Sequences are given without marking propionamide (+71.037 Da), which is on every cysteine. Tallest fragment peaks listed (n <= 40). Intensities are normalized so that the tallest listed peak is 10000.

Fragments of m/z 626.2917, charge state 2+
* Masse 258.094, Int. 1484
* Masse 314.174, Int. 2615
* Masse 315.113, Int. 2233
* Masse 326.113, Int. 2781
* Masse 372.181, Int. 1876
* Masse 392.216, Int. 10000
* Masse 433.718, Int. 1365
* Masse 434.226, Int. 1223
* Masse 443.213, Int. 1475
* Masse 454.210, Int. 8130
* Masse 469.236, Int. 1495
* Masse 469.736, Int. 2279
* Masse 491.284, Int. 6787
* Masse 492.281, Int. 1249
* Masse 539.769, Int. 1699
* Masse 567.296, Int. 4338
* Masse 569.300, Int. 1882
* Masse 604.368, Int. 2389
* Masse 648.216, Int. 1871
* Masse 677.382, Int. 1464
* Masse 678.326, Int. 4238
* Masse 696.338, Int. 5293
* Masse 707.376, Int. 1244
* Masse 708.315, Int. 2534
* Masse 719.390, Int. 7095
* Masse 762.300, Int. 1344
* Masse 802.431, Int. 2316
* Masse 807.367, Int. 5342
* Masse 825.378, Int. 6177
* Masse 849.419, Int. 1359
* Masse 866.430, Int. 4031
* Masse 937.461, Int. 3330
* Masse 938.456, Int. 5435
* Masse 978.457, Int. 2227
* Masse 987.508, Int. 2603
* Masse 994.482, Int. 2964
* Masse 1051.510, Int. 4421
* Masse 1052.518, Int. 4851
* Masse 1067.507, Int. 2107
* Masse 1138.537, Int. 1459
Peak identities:
392.216: y4
491.284: y5
604.368: y6
648.216: b7
719.390: y7
Best candidate: [Formyl]-GMGGAMDLVSSAK, 0.30

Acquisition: The sample derives from Homo sapiens. Sample details: material: cerebral cortex; clinical group: chronic traumatic encephalopathy; extract: sarkosyl-insoluble fraction. Proteolysis: trypsin. Spectrometer: timsTOF Pro.